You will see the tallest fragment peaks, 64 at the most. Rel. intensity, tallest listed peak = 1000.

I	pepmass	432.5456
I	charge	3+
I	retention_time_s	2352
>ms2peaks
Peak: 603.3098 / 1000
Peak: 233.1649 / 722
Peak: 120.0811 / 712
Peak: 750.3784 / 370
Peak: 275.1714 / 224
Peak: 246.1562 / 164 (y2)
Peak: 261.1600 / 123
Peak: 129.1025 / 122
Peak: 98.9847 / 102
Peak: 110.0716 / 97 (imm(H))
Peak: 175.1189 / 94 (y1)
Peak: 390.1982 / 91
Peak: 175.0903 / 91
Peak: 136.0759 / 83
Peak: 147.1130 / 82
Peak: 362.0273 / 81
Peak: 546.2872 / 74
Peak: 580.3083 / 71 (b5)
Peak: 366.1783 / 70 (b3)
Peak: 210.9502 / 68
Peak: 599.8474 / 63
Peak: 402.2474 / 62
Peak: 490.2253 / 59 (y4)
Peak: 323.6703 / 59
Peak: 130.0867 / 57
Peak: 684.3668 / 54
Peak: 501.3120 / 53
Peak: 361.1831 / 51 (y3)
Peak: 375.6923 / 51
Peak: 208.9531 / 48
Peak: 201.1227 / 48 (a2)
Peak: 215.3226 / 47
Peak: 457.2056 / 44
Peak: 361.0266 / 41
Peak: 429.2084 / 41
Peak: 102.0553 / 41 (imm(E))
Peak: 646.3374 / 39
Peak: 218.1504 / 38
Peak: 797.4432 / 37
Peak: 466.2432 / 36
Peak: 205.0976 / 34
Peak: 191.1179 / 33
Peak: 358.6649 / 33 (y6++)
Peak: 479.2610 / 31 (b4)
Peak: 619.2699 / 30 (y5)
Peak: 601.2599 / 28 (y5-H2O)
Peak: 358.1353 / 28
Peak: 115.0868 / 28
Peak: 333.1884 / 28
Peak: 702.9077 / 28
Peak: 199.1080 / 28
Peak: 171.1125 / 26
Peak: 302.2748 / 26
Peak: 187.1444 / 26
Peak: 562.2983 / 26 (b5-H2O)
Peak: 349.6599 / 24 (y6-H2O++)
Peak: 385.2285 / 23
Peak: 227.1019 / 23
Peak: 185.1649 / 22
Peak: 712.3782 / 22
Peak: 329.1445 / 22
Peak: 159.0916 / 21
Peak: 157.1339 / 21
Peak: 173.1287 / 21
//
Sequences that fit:
1. DIHLTPEEDAR [90%]
Mods: none; Formula: C54H86N16O21; Mass error: -0.3 ppm; Bond coverage: 8 of 10; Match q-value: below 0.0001; Source protein: START domain-containing protein (Esi_0038_0040, D8LLW7); Position in protein: 84-94; Species: Ectocarpus siliculosus; Precursor neutral mass: 1294.615 Da; Order not fixed by the main ion series: D1-H3

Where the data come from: Species sampled: Ectocarpus siliculosus. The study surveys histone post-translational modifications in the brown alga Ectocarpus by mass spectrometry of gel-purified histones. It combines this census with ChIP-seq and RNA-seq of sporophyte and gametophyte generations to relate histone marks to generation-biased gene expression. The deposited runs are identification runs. The sample: strain: Ec32; material: histones from isolated nuclei; extract: acid-extracted histones, SDS-PAGE gel band, protease digest. enzyme=trypsin. Acquired on Q Exactive HF-X with HCD.